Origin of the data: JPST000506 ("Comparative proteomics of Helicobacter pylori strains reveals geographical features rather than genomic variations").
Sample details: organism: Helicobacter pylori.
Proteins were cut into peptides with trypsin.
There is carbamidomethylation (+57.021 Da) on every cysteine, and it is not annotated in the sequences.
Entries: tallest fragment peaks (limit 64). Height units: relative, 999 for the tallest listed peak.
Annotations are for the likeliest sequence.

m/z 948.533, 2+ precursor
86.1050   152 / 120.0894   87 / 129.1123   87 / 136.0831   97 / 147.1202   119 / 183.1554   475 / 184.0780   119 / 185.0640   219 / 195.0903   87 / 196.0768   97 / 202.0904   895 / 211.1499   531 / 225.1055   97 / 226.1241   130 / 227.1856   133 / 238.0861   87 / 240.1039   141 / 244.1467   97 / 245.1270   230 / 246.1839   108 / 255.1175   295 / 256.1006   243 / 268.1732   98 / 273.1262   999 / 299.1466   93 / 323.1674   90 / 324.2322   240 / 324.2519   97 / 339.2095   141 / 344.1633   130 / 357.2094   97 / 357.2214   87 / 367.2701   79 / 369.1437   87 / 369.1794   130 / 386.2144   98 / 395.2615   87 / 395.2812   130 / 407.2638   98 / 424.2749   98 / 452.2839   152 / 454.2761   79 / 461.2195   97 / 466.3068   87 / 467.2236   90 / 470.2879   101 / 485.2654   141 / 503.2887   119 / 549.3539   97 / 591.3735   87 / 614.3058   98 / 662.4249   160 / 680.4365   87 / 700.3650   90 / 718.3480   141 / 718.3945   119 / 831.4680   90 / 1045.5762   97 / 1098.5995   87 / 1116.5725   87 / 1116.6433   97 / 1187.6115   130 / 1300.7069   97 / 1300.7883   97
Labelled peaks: y2 (246.1839) | y4 (503.2887) | y7 (831.4680) | y10 (1116.6433) | b3 (273.1262) | y3-H2O (357.2214) | y6-H2O (700.3650) | b4-NH3 (369.1794) | a3 (245.1270)
ID: NSALPILAATLLSQQEVK [probable]
Mods: none
Calculated mass: 1895.0728 Da
Share of listed intensity explained: 20%
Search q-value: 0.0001
Residues whose order the peaks leave open: N1-A3, L4-A8, A9-L11, L12-Q14, Q15-E16, V17-K18